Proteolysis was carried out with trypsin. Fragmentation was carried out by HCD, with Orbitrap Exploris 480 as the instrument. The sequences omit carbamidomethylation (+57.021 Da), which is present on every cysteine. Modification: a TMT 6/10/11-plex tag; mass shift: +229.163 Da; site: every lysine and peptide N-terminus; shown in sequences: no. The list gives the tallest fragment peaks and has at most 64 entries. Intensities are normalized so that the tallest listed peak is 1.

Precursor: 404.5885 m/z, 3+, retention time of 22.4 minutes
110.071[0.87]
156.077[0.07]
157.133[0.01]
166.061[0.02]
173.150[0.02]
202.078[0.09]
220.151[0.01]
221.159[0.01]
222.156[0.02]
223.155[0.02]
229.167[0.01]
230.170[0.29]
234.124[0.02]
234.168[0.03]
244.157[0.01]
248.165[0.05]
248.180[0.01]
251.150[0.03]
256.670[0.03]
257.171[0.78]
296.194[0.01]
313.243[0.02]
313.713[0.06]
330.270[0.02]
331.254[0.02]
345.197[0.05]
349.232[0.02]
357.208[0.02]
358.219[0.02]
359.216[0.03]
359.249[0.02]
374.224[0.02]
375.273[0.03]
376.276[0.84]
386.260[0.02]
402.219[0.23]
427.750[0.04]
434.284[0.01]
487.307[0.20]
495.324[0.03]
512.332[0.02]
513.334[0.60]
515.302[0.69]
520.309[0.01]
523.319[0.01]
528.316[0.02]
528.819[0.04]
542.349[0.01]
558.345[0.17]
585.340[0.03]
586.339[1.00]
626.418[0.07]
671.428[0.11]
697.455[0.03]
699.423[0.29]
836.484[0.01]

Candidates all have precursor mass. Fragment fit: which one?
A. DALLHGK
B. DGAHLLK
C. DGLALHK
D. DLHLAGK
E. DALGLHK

C; DGLALHK.

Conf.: confident, 99%
Peak identities:
- 110.071: H immonium
- 223.155: int. LH-CO
- 230.170: cleaved tag
- 251.150: int. LH
- 257.171: y_2^2
- 313.713: y_3^2
- 345.197: b_1
- 349.232: y_4^2
- 359.249: y_1-NH3
- 374.224: a_2
- 376.276: y_1
- 402.219: b_2
- 434.284: y_6^2
- 487.307: a_3
- 495.324: y_2-H2O
- 513.334: y_2
- 515.302: b_3
- 558.345: a_4
- 586.339: b_4
- 626.418: y_3
- 671.428: a_5
- 697.455: y_4
- 699.423: b_5
- 836.484: b_6